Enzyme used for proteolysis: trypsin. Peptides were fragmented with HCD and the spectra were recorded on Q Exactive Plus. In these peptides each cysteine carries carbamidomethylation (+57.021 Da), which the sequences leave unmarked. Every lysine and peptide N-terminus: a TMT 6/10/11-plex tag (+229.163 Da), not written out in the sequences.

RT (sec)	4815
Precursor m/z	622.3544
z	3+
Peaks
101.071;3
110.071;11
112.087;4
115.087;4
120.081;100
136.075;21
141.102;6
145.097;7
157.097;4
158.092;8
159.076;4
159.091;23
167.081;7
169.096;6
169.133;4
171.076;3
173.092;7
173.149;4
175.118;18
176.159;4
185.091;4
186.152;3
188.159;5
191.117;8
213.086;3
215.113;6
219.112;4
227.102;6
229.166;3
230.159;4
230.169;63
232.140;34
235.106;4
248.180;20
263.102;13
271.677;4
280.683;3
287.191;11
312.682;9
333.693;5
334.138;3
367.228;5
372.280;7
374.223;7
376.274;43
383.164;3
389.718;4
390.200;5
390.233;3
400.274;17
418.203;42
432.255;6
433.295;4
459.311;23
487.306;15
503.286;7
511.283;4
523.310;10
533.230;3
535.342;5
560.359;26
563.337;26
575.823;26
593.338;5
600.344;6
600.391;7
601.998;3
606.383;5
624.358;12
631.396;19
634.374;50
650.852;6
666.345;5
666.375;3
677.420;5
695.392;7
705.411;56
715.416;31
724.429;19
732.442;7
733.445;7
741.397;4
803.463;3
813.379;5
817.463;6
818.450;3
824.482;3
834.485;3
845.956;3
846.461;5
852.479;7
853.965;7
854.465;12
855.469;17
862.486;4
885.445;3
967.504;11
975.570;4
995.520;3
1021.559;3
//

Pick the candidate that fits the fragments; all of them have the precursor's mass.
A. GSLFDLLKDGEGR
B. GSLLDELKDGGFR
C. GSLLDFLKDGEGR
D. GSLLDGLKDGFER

Answer: C

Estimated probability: 0.99
Ion assignments: 120.08: Imm-F | 230.17: tag ion | 418.20: y4 | 232.14: y2 | 715.42: b5 | 575.82: y8++ | 459.31: a3 | 724.43: b9++ | 175.12: y1 | 487.31: b3 | 287.19: b1 | 158.09: y1-NH3 | 374.22: b2 | 733.45: internal DFLK | 600.39: b4 | 215.11: y2-NH3 | 817.46: b11++ | 112.09: Imm-R-NH3 | 862.49: b6 | 975.57: b7 | 834.49: a6 | 533.23: y5